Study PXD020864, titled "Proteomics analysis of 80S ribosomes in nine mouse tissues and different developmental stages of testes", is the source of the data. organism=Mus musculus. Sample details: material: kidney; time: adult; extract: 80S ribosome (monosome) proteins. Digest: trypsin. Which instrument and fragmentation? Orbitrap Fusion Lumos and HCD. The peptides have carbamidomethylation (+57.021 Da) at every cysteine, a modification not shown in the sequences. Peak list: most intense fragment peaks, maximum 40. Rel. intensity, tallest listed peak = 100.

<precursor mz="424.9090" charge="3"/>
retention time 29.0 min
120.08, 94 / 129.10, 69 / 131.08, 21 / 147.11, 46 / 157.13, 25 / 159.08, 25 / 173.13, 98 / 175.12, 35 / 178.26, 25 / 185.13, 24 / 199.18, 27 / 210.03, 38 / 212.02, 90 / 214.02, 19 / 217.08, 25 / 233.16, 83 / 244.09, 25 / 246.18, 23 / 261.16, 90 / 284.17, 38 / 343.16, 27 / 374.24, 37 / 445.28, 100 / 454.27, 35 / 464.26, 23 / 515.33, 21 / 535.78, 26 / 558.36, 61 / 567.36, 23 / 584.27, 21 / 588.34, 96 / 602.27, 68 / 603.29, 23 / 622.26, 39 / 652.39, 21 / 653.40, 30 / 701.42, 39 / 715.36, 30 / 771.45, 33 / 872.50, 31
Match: GKSEAEILAINK, secure, 99%
Modified residues: none
Calculated monoisotopic mass: 1271.7085 Da
Precursor mass error: -2.6 ppm
Intensity explained: 32%
Cleavages seen: 6 of 11
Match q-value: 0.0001
Measured neutral mass: 1271.705 Da
Order taken from the database: G1-E6
What each peak is:
129.10: y1-18
131.08: y2^2
147.11: y1
261.16: y2
374.24: y3
445.28: y4
558.36: y5
584.27: b6-18
602.27: b6
715.36: b7
Probably co-isolated: ASDETGFIAVHK/3 at m/z 425.55, with b2 159.08, y2 284.17, y4 454.27, y5 567.36, y7 771.45, y8 872.50